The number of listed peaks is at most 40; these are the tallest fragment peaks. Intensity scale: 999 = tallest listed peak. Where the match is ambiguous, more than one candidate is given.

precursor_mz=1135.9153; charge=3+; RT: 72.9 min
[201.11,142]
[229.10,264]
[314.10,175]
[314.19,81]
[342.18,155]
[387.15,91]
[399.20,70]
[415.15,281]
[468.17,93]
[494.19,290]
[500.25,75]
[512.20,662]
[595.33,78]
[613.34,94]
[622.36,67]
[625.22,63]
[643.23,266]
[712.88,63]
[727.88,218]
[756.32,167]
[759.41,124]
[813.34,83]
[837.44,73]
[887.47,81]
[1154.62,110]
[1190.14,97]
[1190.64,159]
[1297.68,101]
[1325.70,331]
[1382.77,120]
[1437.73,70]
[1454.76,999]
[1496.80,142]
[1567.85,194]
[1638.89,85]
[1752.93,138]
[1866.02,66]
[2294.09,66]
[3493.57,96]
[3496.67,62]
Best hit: TN[Ammonia-loss]DTPMIGTLAGANSLLNALPEEVIQHTFNLK
Assignment confidence: likely
Fragment matches: int PM-28 201.11; int PM 229.10; b3 314.10; int PMI 342.18; a4 387.15; int PMIG 399.20; b4 415.15; b5-18 494.19; int PMIGT 500.25; b5 512.20; int PMIGTL 613.34; y5 622.36; b6-18 625.22; b6 643.23; y12(2+) 727.88; b7 756.32; y6 759.41; b8 813.34; y7 887.47; y21(2+) 1154.62; y22(2+) 1190.14; y22(2+)+i 1190.64; y25(2+) 1325.70; y12-17 1437.73; y12 1454.76; y13 1567.85; y14 1638.89; y15 1752.93; y16 1866.02

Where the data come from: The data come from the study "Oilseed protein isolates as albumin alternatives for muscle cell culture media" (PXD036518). The sample: organism: Glycine max; material: soybean protein isolate; extract: alkaline extraction, acid precipitation, soluble at pH 7.2, ultrafiltration 3 kDa. Cleavage enzyme: trypsin. These are HCD spectra acquired on Orbitrap Exploris 480.